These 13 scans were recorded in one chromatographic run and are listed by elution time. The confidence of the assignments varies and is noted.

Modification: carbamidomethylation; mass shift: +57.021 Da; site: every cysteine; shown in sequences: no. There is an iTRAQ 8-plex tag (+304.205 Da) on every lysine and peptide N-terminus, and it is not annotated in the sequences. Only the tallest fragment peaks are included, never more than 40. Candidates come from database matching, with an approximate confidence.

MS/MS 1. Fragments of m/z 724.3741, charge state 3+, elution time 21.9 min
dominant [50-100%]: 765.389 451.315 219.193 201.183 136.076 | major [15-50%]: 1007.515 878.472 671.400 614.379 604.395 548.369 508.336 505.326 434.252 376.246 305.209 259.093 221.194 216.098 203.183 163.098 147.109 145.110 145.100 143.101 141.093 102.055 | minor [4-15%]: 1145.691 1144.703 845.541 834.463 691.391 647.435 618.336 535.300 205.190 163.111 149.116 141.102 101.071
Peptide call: ETTEIESQNYGYK selected as M+1
Conf.: 95%
Calculated mass: 2169.1051 Da; Bond coverage: 9 of 12; Precursor neutral mass: 2170.100 Da (M+1 peak); Stretches of unproven order: T3-E4, S7-N9
Fragment ions: 101.071 imm. Q | 102.055 imm. E | 136.076 imm. Y | 305.209 intact tag | 434.252 b1 | 451.315 y1 | 535.300 b2 | 614.379 y2 | 618.336 b3-H2O | 671.400 y3 | 765.389 b4 | 834.463 y4 | 878.472 b5 | 1007.515 b6

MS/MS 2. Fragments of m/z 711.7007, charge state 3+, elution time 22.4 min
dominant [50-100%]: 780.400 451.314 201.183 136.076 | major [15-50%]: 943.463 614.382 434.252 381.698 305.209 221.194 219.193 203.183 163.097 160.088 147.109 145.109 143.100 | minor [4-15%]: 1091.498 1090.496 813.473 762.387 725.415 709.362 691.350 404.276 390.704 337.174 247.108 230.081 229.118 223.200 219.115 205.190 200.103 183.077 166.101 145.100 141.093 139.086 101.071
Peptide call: ESSTSYMVEAQYK selected as M+2
Conf.: 99%
Calculated mass: 2130.0764 Da; Bond coverage: 7 of 12; Precursor neutral mass: 2132.080 Da (M+2 peak); Stretches of unproven order: S5-M7, V8-E9, A10-Q11
Fragment ions: 101.071 imm. Q | 136.076 imm. Y | 305.209 intact tag | 434.252 b1 | 451.314 y1 | 614.382 y2 | 691.350 b4-H2O | 709.362 b4 | 725.415 y3-NH3 | 762.387 y10++ | 813.473 y4 | 1090.496 b7 | 1091.498 b7 isotope

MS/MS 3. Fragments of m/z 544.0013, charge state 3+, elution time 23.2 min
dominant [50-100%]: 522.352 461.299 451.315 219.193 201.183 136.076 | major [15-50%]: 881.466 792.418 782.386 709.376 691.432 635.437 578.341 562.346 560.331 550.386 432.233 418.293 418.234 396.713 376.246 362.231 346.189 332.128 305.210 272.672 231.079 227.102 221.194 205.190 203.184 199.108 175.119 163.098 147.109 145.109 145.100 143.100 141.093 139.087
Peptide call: GVTM(+15.99)TALLAK selected as M+1
Conf.: 99%
Calculated mass: 1627.9792 Da; Bond coverage: 8 of 9; Precursor neutral mass: 1628.982 Da (M+1 peak); Stretches of unproven order: T5-A6
Fragment ions: 305.210 intact tag | 362.231 b1 | 451.315 y1 | 461.299 b2 | 522.352 y2 | 562.346 b3 | 635.437 y3 | 709.376 b4 | 792.418 b5-H2O | 881.466 b6

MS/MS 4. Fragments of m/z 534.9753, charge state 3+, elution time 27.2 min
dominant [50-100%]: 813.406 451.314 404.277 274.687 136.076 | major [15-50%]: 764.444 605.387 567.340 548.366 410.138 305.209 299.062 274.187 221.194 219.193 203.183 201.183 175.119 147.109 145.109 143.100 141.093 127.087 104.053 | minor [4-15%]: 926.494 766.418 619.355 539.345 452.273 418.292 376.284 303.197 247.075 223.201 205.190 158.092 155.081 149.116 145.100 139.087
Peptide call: VYMDLAGPK selected as M+1
Conf.: 99%
Calculated mass: 1600.9108 Da; Bond coverage: 7 of 8; Precursor neutral mass: 1601.904 Da (M+1 peak); Stretches of unproven order: M3-D4
Fragment ions: 104.053 imm. M | 127.087 int(GP-CO) | 136.076 imm. Y | 155.081 int(GP) | 274.687 y2++ | 303.197 y3++ | 305.209 intact tag | 376.284 a1 | 404.277 b1 | 451.314 y1 | 539.345 a2 | 548.366 y2 | 567.340 b2 | 605.387 y3 | 813.406 b4 | 926.494 b5

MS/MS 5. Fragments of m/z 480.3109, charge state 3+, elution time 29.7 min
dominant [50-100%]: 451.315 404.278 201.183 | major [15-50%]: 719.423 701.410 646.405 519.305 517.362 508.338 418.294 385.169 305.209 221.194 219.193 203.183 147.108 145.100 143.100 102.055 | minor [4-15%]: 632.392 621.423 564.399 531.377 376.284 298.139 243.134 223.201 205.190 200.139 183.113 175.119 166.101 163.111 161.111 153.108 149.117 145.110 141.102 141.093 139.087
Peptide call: VIELN(+0.98)IK selected as M+1
Conf.: 55%
Alternatives: VIELNIK selected as M+2 (prob. 35%)
Either deamidation, or the instrument picked a heavier isotope.
Precursor neutral mass: 1437.911 Da (M+1 peak)
Fragment ions, taking the likeliest candidate: 102.055 imm. E | 305.209 intact tag | 376.284 a1 | 404.278 b1 | 451.315 y1 | 517.362 b2 | 564.399 y2 | 646.405 b3

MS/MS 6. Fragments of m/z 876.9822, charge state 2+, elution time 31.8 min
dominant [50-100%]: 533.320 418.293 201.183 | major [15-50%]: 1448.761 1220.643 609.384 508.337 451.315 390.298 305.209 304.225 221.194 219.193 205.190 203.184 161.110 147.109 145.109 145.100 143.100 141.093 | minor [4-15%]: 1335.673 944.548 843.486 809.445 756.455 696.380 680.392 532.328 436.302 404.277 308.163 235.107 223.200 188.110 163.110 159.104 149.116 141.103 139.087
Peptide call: LN(+0.98)FETSFTGK
Conf.: 99%
Calculated mass: 1751.9555 Da; Bond coverage: 9 of 9; Precursor neutral mass: 1751.950 Da; Stretches of unproven order: none
Fragment ions: 305.209 intact tag | 390.298 a1 | 418.293 b1 | 451.315 y1 | 508.337 y2 | 533.320 b2 | 609.384 y3 | 680.392 b3 | 756.455 y4 | 809.445 b4 | 843.486 y5 | 944.548 y6 | 1220.643 y8 | 1335.673 y9

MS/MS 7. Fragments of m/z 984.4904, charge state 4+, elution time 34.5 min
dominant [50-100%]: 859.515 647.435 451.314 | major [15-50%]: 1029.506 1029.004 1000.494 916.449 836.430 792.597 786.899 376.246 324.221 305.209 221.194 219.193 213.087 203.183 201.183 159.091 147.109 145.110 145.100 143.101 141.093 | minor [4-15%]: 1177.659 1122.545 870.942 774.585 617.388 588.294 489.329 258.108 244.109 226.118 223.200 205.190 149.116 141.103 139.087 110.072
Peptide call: AIQYVQSHPDEVCPAGWQEGDATMVPDPVK selected as M+2
Conf.: 85%
Calculated mass: 3931.9334 Da; Bond coverage: 11 of 29; Precursor neutral mass: 3933.932 Da (M+2 peak); Stretches of unproven order: Y4-E11, P14-A15, W17-V25, P26-D27, P28-V29
Fragment ions: 110.072 imm. H | 159.091 imm. W | 213.087 int(PD) | 226.118 int(PAG) | 258.108 int(QE) | 305.209 intact tag | 324.221 y3++ | 376.246 b1 | 451.314 y1 | 489.329 b2 | 617.388 b3 | 647.435 y3 | 786.899 b11++ | 836.430 b12++ | 859.515 y5 | 916.449 b13++ | 1000.494 b15++ | 1029.004 b16++ | 1029.506 b16++ isotope | 1122.545 y18-H2O++

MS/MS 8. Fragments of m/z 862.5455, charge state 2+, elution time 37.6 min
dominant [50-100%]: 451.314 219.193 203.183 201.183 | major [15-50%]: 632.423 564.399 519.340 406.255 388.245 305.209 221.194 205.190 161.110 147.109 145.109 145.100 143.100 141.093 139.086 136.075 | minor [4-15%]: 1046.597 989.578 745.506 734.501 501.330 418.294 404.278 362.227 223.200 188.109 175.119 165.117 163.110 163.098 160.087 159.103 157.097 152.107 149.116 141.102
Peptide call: TLLIEN(+0.98)GILK selected as M+1
Conf.: 90%
Calculated mass: 1722.0752 Da; Bond coverage: 8 of 9; Precursor neutral mass: 1723.076 Da (M+1 peak); Stretches of unproven order: E5-N6
Fragment ions: 305.209 intact tag | 406.255 b1 | 451.314 y1 | 501.330 b2-H2O | 519.340 b2 | 564.399 y2 | 632.423 b3 | 734.501 y4 | 745.506 b4 | 989.578 b6 | 1046.597 b7

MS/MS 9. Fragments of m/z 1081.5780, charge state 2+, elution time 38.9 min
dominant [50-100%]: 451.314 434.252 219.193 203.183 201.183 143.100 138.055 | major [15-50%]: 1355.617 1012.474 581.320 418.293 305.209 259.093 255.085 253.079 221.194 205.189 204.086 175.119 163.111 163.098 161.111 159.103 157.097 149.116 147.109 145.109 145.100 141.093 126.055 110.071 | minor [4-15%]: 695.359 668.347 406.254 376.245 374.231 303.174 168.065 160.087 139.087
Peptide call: EFSSQEIDDLLEK selected as M+1
Conf.: 99%
Calculated mass: 2160.1412 Da; Bond coverage: 6 of 12; Precursor neutral mass: 2161.141 Da (M+1 peak); Stretches of unproven order: S4-E6, I7-D9, L10-E12
Fragment ions: 305.209 intact tag | 406.254 a1 | 434.252 b1 | 451.314 y1 | 581.320 b2 | 668.347 b3 | 1012.474 b6 | 1355.617 b9

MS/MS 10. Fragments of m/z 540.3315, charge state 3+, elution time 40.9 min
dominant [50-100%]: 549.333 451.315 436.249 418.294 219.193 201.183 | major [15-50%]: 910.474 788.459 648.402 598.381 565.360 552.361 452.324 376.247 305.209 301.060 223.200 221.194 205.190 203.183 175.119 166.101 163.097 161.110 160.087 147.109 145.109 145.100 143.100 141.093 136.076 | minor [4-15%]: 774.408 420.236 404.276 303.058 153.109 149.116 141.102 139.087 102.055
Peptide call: MIVASFLTK selected as M+1
Conf.: 99%
Calculated mass: 1616.9785 Da; Bond coverage: 5 of 8; Precursor neutral mass: 1617.973 Da (M+1 peak); Stretches of unproven order: A4-L7
Fragment ions: 305.209 intact tag | 436.249 b1 | 451.315 y1 | 549.333 b2 | 552.361 y2 | 648.402 b3 | 788.459 b5-H2O

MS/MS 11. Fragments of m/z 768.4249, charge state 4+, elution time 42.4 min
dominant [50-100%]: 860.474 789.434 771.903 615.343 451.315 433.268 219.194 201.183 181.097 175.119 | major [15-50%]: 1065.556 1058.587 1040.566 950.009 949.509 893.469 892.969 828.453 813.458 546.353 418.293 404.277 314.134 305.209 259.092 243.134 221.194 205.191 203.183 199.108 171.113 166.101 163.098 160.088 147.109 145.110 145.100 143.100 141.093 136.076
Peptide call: QLQDAPTILELPTDYPRPPIPSFR selected as M+2
Conf.: 99%
Calculated mass: 3067.6649 Da; Bond coverage: 12 of 23; Precursor neutral mass: 3069.670 Da (M+2 peak); Stretches of unproven order: Q3-D4, P6-T7, P12-D14, Y15-R17, P18-F23
Fragment ions: 136.076 imm. Y | 171.113 int(PT-CO) | 175.119 y1 | 181.097 int(PT-H2O) | 199.108 int(PT) | 243.134 int(LE) | 314.134 int(PTD) | 433.268 b1 | 546.353 b2 | 615.343 y10++ | 771.903 y13++ | 789.434 b4 | 813.458 y7 | 828.453 y14++ | 860.474 b5 | 892.969 y15++ | 893.469 y15++ isotope | 949.509 y16++ | 950.009 y16++ isotope | 1040.566 b7-H2O | 1058.587 b7

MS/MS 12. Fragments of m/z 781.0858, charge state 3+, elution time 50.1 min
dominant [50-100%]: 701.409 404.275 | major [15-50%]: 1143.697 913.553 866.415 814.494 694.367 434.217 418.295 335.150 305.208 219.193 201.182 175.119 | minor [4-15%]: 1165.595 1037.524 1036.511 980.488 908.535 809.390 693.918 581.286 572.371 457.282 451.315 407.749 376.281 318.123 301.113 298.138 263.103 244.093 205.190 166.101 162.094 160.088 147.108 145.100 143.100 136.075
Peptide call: VPAEIVFDQGLGDLFVCR selected as M+2
Conf.: 99%
Calculated mass: 2338.2298 Da; Bond coverage: 13 of 17; Precursor neutral mass: 2340.236 Da (M+2 peak); Stretches of unproven order: P2-A3, F7-Q9, G10-L11
Fragment ions: 175.119 y1 | 244.093 int(DQ) | 263.103 int(FD) | 298.138 int(PAE) | 301.113 int(DQG) | 318.123 y2-NH3 | 335.150 y2 | 376.281 a1 | 404.275 b1 | 434.217 y3 | 572.371 b3 | 581.286 y4 | 694.367 y5 | 701.409 b4 | 809.390 y6 | 814.494 b5 | 866.415 y7 | 913.553 b6 | 1036.511 y9

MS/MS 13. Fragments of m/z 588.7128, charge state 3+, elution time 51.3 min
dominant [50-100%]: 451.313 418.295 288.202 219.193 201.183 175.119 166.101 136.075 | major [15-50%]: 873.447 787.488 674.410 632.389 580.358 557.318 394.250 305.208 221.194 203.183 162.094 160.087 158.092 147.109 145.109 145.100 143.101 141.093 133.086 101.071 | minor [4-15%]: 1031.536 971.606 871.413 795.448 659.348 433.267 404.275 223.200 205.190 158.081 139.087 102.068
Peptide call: LQQILAVLEK selected as M+1
Conf.: 99%
Calculated mass: 1762.1178 Da; Bond coverage: 6 of 9; Precursor neutral mass: 1763.117 Da (M+1 peak); Stretches of unproven order: L5-A6, V7-L8
Fragment ions: 101.071 imm. Q | 305.208 intact tag | 418.295 b1 | 451.313 y1 | 580.358 y2 | 674.410 b3 | 787.488 b4 | 971.606 b6

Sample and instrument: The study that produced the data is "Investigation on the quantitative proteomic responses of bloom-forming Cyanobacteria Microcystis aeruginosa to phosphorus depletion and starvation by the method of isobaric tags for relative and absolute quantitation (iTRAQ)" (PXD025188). Species sampled: Microcystis aeruginosa. The study asks how phosphorus limitation changes the proteome of the bloom-forming cyanobacterium Microcystis aeruginosa FACHB-905 and its microcystin production. Cultures were grown for 7 days at 5.4, 0.054 or 0 mg/L phosphorus, and biological replicates were combined in one 8-plex iTRAQ experiment. The runs are the 15 SCX fractions of that single labelled mixture. Cells ground in liquid nitrogen, TCA/acetone precipitation, SDT lysis, FASP trypsin digestion, 8-plex iTRAQ labelling, pooled, SCX fractionation into 15 fractions, C18 nanoLC-MS/MS (60 min) on Q Exactive, positive mode, top-10 HCD. The sample: strain: FACHB-905; material: cells; medium: BG-11 with varied phosphorus; time: 7 days; mixed conditions: phosphorus 5.4 mg/L (2 replicates), 0.054 mg/L (3 replicates), 0 mg/L (3 replicates); fraction: SCX fraction 6. The peptides come from proteins digested with trypsin. MS2 spectra: HCD, acquired on Q Exactive HF.